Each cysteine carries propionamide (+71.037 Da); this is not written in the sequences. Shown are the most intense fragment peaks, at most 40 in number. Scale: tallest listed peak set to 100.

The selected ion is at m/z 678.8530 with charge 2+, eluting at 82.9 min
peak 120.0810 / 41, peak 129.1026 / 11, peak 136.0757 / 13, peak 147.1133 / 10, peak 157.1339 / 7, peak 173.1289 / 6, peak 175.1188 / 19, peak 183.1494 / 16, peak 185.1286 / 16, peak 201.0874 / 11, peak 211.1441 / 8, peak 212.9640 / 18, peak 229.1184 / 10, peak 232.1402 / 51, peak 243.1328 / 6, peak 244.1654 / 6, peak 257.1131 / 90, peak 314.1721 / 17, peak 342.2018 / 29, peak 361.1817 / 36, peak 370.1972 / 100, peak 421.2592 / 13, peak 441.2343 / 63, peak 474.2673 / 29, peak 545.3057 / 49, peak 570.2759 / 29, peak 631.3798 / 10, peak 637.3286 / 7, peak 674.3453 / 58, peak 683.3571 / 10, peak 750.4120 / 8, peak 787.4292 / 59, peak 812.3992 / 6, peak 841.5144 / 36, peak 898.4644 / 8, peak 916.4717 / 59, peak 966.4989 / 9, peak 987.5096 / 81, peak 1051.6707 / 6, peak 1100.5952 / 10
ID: [Formyl]-EVLAELEALEGR [very likely]
Modifications: formylation on the N-terminus
Calculated mass: 1355.6933 Da
Precursor error: -1.3 ppm
Explained intensity: 80%
Residues the ladder does not order: E1-V2
Labelled peaks:
157.1339 int(LA-CO)
175.1188 y1
185.1286 int(LA)
201.0874 int(AE)
229.1184 a2
232.1402 y2
243.1328 int(EL)
257.1131 b2
314.1721 int(LAE)
342.2018 a3
361.1817 y3
370.1972 b3
441.2343 b4
474.2673 y4
545.3057 y5
570.2759 b5
674.3453 y6
683.3571 b6
787.4292 y7
812.3992 b7
898.4644 y8-H2O
916.4717 y8
987.5096 y9
1100.5952 y10

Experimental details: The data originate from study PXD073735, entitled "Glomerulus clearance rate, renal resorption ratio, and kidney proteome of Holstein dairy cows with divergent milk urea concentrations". Species of origin: Bos taurus. Conditions of this sample: strain: German Holstein; material: kidney cortex and medulla; medium: total mixed ration, 15% crude protein. The proteins were cleaved with trypsin. Note that the instrument was Q Exactive HF.